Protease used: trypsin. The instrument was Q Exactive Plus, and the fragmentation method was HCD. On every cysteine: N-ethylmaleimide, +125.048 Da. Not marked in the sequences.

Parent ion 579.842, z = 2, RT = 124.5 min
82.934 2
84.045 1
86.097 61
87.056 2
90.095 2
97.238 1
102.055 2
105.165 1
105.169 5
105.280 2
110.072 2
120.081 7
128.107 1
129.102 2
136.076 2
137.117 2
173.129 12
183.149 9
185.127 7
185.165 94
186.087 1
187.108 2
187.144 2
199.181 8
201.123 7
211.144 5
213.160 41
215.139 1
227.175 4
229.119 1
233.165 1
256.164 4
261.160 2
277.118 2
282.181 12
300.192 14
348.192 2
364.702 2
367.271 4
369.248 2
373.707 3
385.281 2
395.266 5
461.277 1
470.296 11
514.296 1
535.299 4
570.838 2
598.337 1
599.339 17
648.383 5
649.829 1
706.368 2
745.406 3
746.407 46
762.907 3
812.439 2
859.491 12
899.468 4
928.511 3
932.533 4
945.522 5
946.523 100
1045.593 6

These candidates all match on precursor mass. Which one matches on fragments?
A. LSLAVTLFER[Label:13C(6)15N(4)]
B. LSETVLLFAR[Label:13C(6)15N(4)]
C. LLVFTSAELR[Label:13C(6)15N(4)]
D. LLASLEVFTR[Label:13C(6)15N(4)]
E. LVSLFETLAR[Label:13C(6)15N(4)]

Option E. b and y ion matches: 3 for A, 4 for B, 3 for C, 3 for D and 12 for E.

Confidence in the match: 99%
Identified fragments: 84.045 = immonium E-H2O; 86.097 = immonium L/I; 102.055 = immonium E; 120.081 = immonium F; 173.129 = SL-CO internal; 185.127 = y1; 185.165 = a2; 187.108 = VS internal; 187.144 = TL-CO internal; 201.123 = SL internal; 213.160 = b2; 215.139 = TL internal; 233.165 = LF-CO internal; 256.164 = y2; 261.160 = LF internal; 277.118 = FE internal; 282.181 = b3-H2O; 300.192 = b3; 348.192 = SLF internal; 364.702 = y6-H2O 2+; 369.248 = y3; 373.707 = y6 2+; 395.266 = b4-H2O; 470.296 = y4; 514.296 = y9-H2O 2+; 570.838 = prec-H2O 2+; 599.339 = y5; 746.407 = y6; 859.491 = y7; 928.511 = y8-H2O; 946.523 = y8; 1045.593 = y9